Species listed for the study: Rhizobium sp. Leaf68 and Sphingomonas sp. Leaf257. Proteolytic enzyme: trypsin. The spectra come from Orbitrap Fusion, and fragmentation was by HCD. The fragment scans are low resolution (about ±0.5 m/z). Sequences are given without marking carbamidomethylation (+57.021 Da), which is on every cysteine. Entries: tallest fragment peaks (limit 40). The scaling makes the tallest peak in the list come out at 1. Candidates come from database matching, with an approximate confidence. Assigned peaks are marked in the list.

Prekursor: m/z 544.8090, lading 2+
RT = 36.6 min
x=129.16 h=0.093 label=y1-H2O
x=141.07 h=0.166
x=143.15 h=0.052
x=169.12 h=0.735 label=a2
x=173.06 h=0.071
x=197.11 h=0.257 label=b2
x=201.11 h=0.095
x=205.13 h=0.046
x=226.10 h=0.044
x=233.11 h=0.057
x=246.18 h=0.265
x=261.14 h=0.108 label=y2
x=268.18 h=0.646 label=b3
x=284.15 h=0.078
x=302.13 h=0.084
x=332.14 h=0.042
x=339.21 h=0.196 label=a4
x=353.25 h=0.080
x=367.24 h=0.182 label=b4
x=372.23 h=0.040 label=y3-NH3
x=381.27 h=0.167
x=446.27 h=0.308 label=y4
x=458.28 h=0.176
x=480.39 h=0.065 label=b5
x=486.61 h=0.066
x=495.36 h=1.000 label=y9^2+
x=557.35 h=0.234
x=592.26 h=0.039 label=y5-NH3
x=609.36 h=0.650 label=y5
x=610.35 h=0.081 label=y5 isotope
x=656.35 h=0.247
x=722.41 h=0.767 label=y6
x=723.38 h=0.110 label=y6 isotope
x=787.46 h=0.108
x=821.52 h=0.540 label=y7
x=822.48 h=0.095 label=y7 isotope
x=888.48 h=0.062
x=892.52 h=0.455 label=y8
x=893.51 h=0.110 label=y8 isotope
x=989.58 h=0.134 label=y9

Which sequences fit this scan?
VPAVIYGQNK
Reliability: firm
Other contenders: none

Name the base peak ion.
m/z 495.36, ion y9^2+, the last 9 residues (PAVIYGQNK), charge 2+.

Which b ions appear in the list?
b2, b3, b4 and b5.

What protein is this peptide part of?
Large ribosomal subunit protein bL25 (rplY, A0A147HRU2, Sphingomonas sanguinis), residues 29 to 38.